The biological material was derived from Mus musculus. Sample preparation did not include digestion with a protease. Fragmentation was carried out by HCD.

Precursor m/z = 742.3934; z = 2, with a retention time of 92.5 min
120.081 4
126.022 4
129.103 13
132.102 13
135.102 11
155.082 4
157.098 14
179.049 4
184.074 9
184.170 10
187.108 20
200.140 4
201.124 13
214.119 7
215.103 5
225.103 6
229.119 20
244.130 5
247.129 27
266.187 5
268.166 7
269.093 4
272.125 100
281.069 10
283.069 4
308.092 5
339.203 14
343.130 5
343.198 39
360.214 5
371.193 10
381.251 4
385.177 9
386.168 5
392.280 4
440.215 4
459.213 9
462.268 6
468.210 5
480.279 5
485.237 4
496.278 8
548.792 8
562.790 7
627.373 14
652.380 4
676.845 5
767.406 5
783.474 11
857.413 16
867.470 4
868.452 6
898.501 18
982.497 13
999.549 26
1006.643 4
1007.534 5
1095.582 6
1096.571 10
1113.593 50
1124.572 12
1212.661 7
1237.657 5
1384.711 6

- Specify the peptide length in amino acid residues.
  It has 14 residues.

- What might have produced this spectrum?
    VGDVNTDRPGLLDL, probability 99%

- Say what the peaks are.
  272.13 -> b3, 1113.59 -> y10, 343.20 -> a4, 247.13 -> y2, 999.55 -> y9, 229.12 -> y2-H2O, 187.11 -> int(DV-CO), 898.50 -> y8, 857.41 -> b8, 157.10 -> b2, 627.37 -> y6, 129.10 -> a2, 132.10 -> y1, 1124.57 -> b11, 783.47 -> y7, 371.19 -> b4, 1096.57 -> y10-NH3, 548.79 -> y10-NH3++, 496.28 -> int(PGLLD), 562.79 -> b11++, 1212.66 -> y11, 214.12 -> int(VN), 268.17 -> int(PGL), 1384.71 -> y13, 1095.58 -> y10-H2O, 1237.66 -> b12, 676.85 -> b13++, 215.10 -> int(DV), 360.21 -> y3, 386.17 -> int(GDVN), 244.13 -> a3, 468.21 -> b5-NH3, 485.24 -> b5, 381.25 -> int(PGLL), 155.08 -> int(PG)